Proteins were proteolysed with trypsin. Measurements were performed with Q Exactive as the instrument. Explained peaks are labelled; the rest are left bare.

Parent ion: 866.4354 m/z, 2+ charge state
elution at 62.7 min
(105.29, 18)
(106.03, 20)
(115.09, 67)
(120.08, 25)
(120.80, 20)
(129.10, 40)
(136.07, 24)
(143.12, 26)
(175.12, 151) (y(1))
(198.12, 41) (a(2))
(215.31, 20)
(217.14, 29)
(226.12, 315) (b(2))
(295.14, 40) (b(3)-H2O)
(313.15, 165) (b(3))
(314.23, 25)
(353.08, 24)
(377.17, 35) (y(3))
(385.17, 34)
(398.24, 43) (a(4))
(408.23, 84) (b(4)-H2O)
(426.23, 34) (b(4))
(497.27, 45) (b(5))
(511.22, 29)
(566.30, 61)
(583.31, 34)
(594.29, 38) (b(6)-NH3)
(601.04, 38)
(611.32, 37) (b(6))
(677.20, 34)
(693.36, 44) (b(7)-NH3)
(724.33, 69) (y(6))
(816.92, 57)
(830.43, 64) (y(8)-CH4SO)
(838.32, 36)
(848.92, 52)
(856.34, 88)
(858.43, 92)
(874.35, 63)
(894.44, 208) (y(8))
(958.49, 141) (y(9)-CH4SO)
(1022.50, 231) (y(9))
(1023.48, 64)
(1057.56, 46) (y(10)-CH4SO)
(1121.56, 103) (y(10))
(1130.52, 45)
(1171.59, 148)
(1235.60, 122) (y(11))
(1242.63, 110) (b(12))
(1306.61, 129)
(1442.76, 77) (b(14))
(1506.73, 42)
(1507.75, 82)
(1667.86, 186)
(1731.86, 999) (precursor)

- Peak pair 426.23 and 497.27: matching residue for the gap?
  Here the gap is 71.04, a match for alanine (A) with its residue mass of 71.04.

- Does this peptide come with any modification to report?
  Yes, the peptide is modified: oxidation on M12.

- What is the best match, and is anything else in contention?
  PQSLANVQGLSM(+15.99)LSDR
How sure: 99%
Competing matches: nothing close

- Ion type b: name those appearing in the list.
  b2, b3, b4, b5, b6, b12 and b14.

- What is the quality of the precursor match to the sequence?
  Theory gives m/z 866.4383; the error is then -3.4 ppm.

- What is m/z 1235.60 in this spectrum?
  m/z 1235.60 is identified as y(11), representing the last 11 residues (NVQGLSMLSDR), charge 1+.

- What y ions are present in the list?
  y1, y3, y6, y8, y9, y10 and y11.